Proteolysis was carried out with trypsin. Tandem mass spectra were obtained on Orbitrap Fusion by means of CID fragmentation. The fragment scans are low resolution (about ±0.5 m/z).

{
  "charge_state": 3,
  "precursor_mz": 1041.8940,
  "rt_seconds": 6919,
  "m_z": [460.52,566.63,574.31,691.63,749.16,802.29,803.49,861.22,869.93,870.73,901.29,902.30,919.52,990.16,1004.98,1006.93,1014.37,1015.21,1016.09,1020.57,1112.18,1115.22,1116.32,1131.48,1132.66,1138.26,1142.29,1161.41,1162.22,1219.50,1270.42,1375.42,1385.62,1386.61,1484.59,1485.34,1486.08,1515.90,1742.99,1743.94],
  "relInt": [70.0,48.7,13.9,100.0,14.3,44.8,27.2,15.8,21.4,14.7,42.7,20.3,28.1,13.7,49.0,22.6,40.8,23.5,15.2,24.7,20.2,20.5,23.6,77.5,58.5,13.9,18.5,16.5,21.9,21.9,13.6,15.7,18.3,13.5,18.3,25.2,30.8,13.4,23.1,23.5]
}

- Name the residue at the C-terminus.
  Lysine (K).

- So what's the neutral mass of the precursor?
  Neutral mass: 3122.660 Da; formula: (m/z − 1.00728) × 3.

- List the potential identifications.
  [TMT6plex]-ESQIDVLQQDELDSYPDSVK[TMT6plex]K[TMT6plex] [very strong]

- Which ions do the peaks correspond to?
  919.52: y4, 460.52: y4(2+), 1131.48: y6, 566.63: y6(2+), 691.63: y8(2+), 869.93: y11(2+), 1112.18: y15(2+), 1161.41: y16(2+), 1219.50: y17(2+), 574.31: b3, 802.29: b5, 901.29: b6, 1014.37: b7, 1142.29: b8, 1270.42: b9, 1385.62: b10, 803.49: b5+i, 902.30: b6+i, 1015.21: b7+i, 1132.66: y6+i, 1386.61: b10+i

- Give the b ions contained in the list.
  b3, b5, b6, b7, b8, b9 and b10.

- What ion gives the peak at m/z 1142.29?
  m/z 1142.29, ion b8, the first 8 residues (ESQIDVLQ), charge 1+.